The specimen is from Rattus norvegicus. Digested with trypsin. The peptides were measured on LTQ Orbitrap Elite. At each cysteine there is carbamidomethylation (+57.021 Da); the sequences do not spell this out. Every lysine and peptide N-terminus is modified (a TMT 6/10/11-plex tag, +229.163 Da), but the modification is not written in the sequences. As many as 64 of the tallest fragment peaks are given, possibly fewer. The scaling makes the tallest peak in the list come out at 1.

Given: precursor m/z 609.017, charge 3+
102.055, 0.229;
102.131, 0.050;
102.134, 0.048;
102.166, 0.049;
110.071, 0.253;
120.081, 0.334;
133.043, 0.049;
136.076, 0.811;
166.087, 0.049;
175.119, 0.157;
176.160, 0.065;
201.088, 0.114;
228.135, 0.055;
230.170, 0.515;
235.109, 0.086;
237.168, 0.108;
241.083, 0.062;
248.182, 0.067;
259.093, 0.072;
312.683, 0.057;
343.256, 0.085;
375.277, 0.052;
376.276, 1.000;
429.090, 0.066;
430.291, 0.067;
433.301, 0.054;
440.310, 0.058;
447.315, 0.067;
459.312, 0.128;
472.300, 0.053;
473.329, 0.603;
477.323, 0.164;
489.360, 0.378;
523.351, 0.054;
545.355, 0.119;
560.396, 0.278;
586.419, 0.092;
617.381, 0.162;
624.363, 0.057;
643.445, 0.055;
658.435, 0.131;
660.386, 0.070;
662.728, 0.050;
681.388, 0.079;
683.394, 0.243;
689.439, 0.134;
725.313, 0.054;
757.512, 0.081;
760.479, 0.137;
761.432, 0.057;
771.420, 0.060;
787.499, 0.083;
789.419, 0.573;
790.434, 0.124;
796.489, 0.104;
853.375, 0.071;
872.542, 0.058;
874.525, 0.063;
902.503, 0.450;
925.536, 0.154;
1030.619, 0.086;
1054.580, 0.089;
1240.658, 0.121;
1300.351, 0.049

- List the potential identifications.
  LESTELYAEAIK (confidence 99%)

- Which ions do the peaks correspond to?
  102.055 -> imm(E) | 136.076 -> imm(Y) | 201.088 -> AE internal | 230.170 -> whole tag | 235.109 -> YA internal | 343.256 -> b1 | 376.276 -> y1 | 472.300 -> b2 | 489.360 -> y2 | 560.396 -> y3 | 689.439 -> y4 | 760.479 -> y5 | 789.419 -> b5 | 902.503 -> b6

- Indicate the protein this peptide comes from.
  Large ribosomal subunit protein mL40 (Mrpl40, P83565), residues 152 to 163 (other genes whose proteins hold it: 1).

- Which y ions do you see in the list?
  y1, y2, y3, y4 and y5.